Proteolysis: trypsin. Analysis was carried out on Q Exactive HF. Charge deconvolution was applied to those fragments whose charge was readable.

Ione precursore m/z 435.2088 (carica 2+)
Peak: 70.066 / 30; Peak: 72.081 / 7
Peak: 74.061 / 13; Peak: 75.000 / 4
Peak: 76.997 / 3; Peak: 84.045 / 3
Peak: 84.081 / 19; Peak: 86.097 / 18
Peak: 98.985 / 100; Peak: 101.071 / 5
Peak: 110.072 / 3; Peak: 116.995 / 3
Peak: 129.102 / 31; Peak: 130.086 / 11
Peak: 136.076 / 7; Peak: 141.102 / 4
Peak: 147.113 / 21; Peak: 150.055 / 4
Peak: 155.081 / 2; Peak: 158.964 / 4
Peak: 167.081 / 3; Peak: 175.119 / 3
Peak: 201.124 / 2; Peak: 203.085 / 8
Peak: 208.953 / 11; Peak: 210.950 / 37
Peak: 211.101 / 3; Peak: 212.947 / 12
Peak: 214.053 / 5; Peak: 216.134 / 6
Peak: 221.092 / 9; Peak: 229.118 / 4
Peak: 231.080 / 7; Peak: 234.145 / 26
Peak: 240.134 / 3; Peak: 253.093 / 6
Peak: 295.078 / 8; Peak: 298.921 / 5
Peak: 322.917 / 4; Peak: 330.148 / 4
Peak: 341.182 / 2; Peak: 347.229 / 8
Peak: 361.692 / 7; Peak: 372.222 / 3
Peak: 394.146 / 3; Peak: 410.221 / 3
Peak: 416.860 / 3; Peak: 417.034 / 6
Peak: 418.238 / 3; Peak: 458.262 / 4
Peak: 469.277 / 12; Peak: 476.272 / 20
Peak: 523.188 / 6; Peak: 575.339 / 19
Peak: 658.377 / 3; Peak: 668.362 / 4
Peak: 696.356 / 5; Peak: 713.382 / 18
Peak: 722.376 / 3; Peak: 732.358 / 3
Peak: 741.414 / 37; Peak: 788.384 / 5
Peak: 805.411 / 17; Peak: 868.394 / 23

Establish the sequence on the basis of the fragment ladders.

The 2+ precursor ion, m/z 435.2088, has neutral mass 868.403 Da.

Reading the y ions from the C-terminus, with water plus a proton (19.018) as the start:
y1 147.113: +128.095 = K
y2 234.145: +87.032 = S
y3 347.229: +113.084 = L/I
y4 476.272: +129.043 = E
y5 575.339: +99.067 = V
y6 722.376: +147.037 = M(+15.99)
Final y -> MH+: 147.03 = M(+15.99)

The b series is read from the N-terminus and starts from a proton (1.007):
b2 295.078: +294.071 = a mass that would fit M(+15.99) + M(+15.99)
b3 394.146: +99.068 = V
b4 523.188: +129.042 = E
Whole peptide (MH+, less water) minus the last b ion: 328.21 = a gap that this step does not resolve

M(ox)M(ox)VEISK matches; calculated mass 868.403 Da. Telling L from I takes more than these masses.

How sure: 99%
Fragment annotation: 72.081 [imm. V]; 84.045 [imm. E-H2O]; 84.081 [imm. K-NH3]; 86.097 [imm. L/I]; 129.102 [y1-H2O]; 130.086 [y1-NH3]; 147.113 [y1]; 216.134 [y2-H2O]; 231.080 [b2-CH4SO]; 234.145 [y2]; 295.078 [b2]; 330.148 [b3-CH4SO]; 347.229 [y3]; 361.692 [y6^2]; 394.146 [b3]; 458.262 [y4-H2O]; 476.272 [y4]; 523.188 [b4]; 575.339 [y5]; 658.377 [y6-CH4SO]; 722.376 [y6]